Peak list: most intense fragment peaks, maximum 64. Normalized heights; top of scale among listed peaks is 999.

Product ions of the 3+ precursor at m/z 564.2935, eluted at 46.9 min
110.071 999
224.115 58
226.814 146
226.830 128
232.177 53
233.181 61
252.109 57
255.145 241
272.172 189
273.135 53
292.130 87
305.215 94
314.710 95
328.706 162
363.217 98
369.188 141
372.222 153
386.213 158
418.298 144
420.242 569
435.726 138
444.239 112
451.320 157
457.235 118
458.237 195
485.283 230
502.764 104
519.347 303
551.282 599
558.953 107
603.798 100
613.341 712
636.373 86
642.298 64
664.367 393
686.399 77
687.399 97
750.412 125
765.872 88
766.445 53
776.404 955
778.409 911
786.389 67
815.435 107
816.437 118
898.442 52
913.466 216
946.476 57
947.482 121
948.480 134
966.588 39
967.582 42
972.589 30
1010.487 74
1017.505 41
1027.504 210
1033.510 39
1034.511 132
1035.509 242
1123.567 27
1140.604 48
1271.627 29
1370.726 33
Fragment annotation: {"immonium H": 110.071, "int. NH-CO": 224.115, "int. NH": 252.109, "y2-NH3": 255.145, "y2": 272.172, "int. YQ": 292.130, "whole tag": 305.215, "y3-NH3": 369.188, "y3": 386.213, "b1": 420.242, "y7²⁺": 457.235, "b5²⁺": 458.237, "y4": 485.283, "b2": 551.282, "b7²⁺": 603.798, "y5": 613.341, "a3": 636.373, "b3": 664.367, "a4": 750.412, "y6": 776.404, "b4": 778.409, "b5-NH3": 898.442, "y7": 913.466, "y8-NH3": 1010.487, "y8": 1027.504, "y9-NH3": 1123.567, "y10": 1271.627}
Candidate sequences: {"[TMTpro]-DMINHYQVNPR": 0.99}
Formula: C67[13C]7H116N20[15N]2O21S
Calculated monoisotopic mass: 1689.8582 Da
Error: +0.3 ppm
Share of listed intensity explained: 68%
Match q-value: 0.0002
Residues whose order the peaks leave open: P10-R11
Apparently also in the isolation window: [TMTpro]-LTHSMEVQQVGR [z=3] - b2 519.347, y6 686.399, y7 815.435, y8 946.476, y9 1033.510

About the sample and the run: Enzymatic digestion was performed using trypsin. Which instrument? Orbitrap Fusion Lumos.